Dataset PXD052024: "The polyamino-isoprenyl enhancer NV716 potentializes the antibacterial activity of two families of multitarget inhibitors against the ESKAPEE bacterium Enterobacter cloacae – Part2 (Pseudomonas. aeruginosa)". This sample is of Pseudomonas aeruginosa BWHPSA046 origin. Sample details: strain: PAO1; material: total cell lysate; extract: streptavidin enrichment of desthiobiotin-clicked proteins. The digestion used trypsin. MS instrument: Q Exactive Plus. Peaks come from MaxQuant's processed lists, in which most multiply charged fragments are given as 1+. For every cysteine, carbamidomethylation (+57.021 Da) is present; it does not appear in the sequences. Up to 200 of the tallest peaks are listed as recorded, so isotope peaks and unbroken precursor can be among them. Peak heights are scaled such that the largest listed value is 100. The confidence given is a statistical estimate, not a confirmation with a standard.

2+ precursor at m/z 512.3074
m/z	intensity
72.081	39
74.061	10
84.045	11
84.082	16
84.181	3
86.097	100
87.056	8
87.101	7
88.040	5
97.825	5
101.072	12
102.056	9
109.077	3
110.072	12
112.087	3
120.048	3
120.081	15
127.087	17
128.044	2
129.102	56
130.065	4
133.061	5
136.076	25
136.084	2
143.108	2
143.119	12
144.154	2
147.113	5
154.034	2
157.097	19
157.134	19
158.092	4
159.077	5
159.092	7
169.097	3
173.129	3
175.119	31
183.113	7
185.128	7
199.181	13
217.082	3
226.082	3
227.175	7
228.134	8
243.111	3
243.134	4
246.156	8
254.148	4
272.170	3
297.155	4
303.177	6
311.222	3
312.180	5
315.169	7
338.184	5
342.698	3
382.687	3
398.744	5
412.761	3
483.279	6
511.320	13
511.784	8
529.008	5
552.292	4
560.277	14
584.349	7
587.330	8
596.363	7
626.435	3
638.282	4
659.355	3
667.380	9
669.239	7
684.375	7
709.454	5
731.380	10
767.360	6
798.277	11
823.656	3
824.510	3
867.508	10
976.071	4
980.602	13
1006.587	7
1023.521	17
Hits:
1. GVASILK(+43.01)HR (90%)
Modifications: carbamylation on K7
Calculated monoisotopic mass: 1022.5985 Da
Precursor error: +1.7 ppm
Explained intensity: 43%
Backbone bonds with an ion: 7 of 8
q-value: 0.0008
From protein: Multidrug resistance protein MexB (mexB, P52002)
Species: Pseudomonas aeruginosa
Precursor neutral mass: 1022.600 Da
Marked peaks: y_1 +R = 175.12 | y_2 +H = 312.18 | y_3 +K(+43.01) = 483.28 | y_4 +L = 596.36 | y_5 +I = 709.45 | y_6++ +S = 398.74 | b_2 +GV = 157.10 | b_3 +A = 228.13 | b_4 +S = 315.17 | y_1-NH3 = 158.09 | b_4-H2O = 297.16 | a_2 = 129.10 | int AS = 159.08 | int IL-CO = 199.18 | int IL = 227.18 | imm(V) = 72.08 | imm(L/I) = 86.10 | imm(H) = 110.07 | imm(R-NH3) = 112.09 | imm(L/I) isotope = 87.10